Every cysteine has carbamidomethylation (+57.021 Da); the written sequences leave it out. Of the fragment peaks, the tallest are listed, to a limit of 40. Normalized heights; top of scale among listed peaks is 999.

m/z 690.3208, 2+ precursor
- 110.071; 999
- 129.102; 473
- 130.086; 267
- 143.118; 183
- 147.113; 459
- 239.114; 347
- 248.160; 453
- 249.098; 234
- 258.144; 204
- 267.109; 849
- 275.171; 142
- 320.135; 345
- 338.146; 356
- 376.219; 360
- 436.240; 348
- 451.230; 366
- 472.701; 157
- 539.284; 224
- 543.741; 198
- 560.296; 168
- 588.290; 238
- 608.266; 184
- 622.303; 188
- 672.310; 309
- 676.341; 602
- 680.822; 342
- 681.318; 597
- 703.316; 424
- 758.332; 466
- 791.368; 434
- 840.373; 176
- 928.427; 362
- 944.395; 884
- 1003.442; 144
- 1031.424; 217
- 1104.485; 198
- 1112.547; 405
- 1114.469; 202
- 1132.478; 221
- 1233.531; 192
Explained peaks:
y1-H2O 129.10
y1-NH3 130.09
y1 147.11
y2 248.16
y4 436.24
b8++ 472.70
b11-H2O++ 608.27
y6 622.30
precursor-H2O++ 681.32
b6 758.33
b8 944.40
b9 1031.42
a10 1104.49
b10-H2O 1114.47
b10 1132.48
b11 1233.53
Candidate sequences:
* LERDEDADSTTK 0.85
Modifications: none | Elemental formula: C54H90N16O26 | Precursor error: +4.2 ppm | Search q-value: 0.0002 | Protein's organism: Saccharomyces cerevisiae

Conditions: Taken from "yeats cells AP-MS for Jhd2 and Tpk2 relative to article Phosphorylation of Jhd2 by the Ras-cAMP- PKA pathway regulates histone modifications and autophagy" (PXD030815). Taxonomy: Saccharomyces cerevisiae. The peptides come from proteins digested with trypsin. Recorded with HCD fragmentation (instrument: Q Exactive HF).